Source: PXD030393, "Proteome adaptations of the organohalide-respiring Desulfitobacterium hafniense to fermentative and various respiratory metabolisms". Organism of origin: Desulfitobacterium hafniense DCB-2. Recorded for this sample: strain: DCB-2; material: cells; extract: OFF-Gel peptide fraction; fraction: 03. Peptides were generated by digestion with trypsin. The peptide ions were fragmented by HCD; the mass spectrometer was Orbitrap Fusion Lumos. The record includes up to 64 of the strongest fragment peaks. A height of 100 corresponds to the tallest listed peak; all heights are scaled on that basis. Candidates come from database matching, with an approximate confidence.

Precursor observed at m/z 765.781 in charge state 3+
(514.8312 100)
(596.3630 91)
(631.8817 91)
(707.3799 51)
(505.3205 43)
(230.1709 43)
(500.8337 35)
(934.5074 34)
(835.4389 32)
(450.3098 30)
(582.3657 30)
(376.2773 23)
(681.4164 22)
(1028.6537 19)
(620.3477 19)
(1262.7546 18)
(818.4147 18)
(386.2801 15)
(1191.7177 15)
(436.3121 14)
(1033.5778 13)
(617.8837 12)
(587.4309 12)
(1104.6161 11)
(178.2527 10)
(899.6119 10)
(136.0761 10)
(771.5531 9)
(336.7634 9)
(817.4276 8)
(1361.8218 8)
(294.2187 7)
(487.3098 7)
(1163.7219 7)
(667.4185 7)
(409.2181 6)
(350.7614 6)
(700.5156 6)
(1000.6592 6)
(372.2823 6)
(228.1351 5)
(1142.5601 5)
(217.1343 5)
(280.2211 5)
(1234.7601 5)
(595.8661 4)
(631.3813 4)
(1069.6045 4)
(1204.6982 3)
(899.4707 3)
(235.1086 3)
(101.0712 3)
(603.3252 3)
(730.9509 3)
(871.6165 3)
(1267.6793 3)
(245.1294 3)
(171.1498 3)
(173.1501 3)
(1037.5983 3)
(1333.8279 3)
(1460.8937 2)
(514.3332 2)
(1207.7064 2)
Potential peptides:
1) (+229.16)-K(+229.16)LAQEYAVVQSDEK(+229.16) [0.99]
Cleavages seen: 13 of 13 | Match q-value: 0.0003 | Taxon: Desulfitobacterium hafniense | Precursor neutral mass: 2294.321 Da | Residues the ladder does not order: none
Assigned peaks: 514.8312 = b5^2 | 596.3630 = b6^2 | 631.8817 = b7^2 | 707.3799 = y4 | 505.3205 = y2 | 230.1709 = tag ion | 934.5074 = y6 | 835.4389 = y5 | 450.3098 = b4^2 | 376.2773 = y1 | 681.4164 = b8^2 | 1028.6537 = b5 | 620.3477 = y3 | 1262.7546 = b7 | 818.4147 = y5-17 | 386.2801 = b3^2 | 1191.7177 = b6 | 1033.5778 = y7 | 587.4309 = b1 | 1104.6161 = y8 | 899.6119 = b4 | 136.0761 = imm. Y | 771.5531 = b3 | 817.4276 = y5-18 | 1361.8218 = b8 | 294.2187 = b1^2 | 487.3098 = y2-18 | 1163.7219 = a6 | 409.2181 = y5-18^2 | 350.7614 = b2^2 | 700.5156 = b2 | 1000.6592 = a5 | 228.1351 = int(VQ) | 1234.7601 = a7 | 235.1086 = int(YA) | 101.0712 = imm. Q | 603.3252 = y3-17 | 730.9509 = b9^2 | 871.6165 = a4 | 1267.6793 = y9 | 1333.8279 = a8 | 1460.8937 = b9